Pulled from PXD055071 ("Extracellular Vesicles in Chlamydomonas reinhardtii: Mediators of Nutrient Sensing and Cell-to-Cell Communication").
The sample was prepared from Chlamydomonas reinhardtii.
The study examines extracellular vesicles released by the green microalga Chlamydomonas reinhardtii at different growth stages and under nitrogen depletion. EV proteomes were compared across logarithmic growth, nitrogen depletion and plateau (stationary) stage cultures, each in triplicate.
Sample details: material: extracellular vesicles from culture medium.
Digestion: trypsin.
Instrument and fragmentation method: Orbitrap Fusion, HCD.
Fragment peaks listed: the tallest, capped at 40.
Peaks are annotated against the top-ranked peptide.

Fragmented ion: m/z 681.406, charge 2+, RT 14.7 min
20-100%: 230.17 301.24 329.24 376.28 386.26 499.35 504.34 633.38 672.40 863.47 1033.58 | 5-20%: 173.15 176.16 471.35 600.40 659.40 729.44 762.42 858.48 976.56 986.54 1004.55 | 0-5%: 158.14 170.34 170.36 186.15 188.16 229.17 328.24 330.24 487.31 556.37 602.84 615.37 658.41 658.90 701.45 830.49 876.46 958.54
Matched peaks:
230.17: intact tag
329.24: b1
1033.58: y7
301.24: a1
504.34: y2
499.35: b3
376.28: y1
672.40: p-H2O++
386.26: b2
863.47: y5
633.38: y3
858.48: b6
729.44: b5
762.42: y4
471.35: a3
600.40: b4
986.54: b7
976.56: y6
830.49: a6
487.31: y2-NH3
701.45: a5
615.37: y3-H2O
958.54: y6-H2O
Best match: (+229.16)-VGLTEEQK(+229.16), probability 0.99
PTMs: a TMT 6/10/11-plex tag on the N-terminus and a TMT 6/10/11-plex tag on K8
Elemental formula: C54[13C]8H106N12[15N]2O19
Monoisotopic mass: 1360.7968 Da
Protein: Caltractin (P05434)
Organism: Chlamydomonas reinhardtii